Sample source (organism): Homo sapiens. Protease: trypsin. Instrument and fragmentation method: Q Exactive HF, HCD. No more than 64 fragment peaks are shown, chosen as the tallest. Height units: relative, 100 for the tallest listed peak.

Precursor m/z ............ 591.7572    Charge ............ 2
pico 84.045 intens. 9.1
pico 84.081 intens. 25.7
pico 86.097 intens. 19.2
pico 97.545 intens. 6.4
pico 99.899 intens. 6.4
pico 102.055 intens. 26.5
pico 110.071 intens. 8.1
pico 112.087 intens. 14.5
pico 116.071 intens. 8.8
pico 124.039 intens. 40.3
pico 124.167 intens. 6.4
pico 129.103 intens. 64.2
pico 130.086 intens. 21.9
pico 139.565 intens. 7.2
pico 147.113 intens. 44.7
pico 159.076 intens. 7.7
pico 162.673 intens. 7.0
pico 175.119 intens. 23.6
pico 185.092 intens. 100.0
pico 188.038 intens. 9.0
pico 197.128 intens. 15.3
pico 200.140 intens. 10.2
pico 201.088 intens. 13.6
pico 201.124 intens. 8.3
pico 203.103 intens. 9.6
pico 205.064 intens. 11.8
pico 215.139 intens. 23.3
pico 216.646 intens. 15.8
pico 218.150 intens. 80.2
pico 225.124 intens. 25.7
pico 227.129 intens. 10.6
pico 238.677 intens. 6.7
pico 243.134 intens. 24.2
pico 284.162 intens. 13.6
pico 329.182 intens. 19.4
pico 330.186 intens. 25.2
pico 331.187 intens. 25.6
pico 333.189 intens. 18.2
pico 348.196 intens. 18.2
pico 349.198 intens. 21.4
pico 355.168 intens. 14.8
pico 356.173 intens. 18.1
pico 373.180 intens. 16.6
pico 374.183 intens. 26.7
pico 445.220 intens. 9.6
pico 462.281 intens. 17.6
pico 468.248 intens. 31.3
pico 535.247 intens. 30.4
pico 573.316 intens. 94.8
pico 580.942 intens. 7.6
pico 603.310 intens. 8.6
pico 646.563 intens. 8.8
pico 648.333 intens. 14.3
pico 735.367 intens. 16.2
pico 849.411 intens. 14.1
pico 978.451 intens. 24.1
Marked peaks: 175.119 (y1 +R) | 333.189 (y3 +AS) | 535.247 (y5 +SD) | 648.333 (y6 +I) | 735.367 (y7 +S) | 849.411 (y8 +N) | 978.451 (y9 +E) | 205.064 (b2 +GM(ox)) | 84.045 (Imm-E-H2O) | 86.097 (Imm-L/I) | 102.055 (Imm-E) | 112.087 (Imm-R-NH3)
Hits: {"GM(ox)ENSISDASR": "90%"}
Elemental formula: C44H75N15O21S
Theoretical neutral mass: 1181.4983 Da
Mass error: +1.3 ppm
Taxon: Homo sapiens
Precursor neutral mass: 1181.500 Da